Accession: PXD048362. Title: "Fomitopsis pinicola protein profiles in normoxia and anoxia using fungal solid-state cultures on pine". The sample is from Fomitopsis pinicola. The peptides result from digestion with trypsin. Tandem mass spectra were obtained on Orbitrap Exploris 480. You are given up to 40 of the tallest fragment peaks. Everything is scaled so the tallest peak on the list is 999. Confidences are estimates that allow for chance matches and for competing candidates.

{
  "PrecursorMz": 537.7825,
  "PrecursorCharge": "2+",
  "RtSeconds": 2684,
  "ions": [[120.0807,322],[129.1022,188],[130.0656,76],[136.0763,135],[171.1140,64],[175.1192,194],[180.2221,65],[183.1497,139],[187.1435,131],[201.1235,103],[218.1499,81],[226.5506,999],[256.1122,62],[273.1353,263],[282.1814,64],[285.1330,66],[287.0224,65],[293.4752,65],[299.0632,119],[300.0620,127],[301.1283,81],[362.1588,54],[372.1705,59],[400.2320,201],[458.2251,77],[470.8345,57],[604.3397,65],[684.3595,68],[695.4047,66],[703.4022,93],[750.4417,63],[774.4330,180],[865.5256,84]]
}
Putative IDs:
- NWAVTDAVAK [probable, 90%]
Modifications: none
Chemical formula: C48H75N13O15
Monoisotopic mass: 1073.5506 Da
Precursor error: -0.1 ppm
Backbone bonds with an ion: 4 of 9
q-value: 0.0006
Order not fixed by the main ion series: N1-W2, T5-V8, A9-K10
Peaks accounted for: 273.1353 = a2, 129.1022 = y1-H2O, 774.4330 = y8, 201.1235 = y2-NH3, 703.4022 = y7, 218.1499 = y2, 301.1283 = b2, 604.3397 = y6, 372.1705 = b3